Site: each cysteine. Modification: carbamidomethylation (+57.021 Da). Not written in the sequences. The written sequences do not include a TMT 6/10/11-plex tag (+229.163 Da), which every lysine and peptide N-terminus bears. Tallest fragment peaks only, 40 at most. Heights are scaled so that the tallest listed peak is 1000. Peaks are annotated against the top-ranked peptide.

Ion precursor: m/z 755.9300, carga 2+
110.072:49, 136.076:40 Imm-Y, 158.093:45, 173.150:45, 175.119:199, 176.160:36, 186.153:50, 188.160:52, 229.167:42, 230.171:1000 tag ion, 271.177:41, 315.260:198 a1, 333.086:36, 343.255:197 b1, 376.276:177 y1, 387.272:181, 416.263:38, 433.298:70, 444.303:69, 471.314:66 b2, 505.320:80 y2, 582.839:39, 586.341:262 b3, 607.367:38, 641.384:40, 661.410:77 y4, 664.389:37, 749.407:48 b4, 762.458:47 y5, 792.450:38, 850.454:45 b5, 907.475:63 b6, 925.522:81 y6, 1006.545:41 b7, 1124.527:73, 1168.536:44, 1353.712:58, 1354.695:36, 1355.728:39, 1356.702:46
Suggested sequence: LQDYTGVEK
Match confidence: 99%
Close rivals: none found
Modified residues: only the fixed ones; Theoretical neutral mass: 1509.8445 Da; Error: +0.7 ppm; Explained intensity: 63%; Cleavages seen: 8 of 8; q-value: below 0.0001; Taxon: Mus musculus; Order not fixed by the main ion series: none
Likely also present: ITYGQCGDVLR (2+), giving 175.119 = y1; 387.272 = y3; 444.303 = b2; 607.367 = b3; 664.389 = b4; 792.450 = b5; 1124.527 = b8

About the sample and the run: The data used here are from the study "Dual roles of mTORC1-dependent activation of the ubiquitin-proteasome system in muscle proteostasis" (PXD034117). The sample derives from Mus musculus. Conditions of this sample: material: skeletal muscle. Protein digestion was performed with trypsin. Mass spectrometer: Q Exactive HF.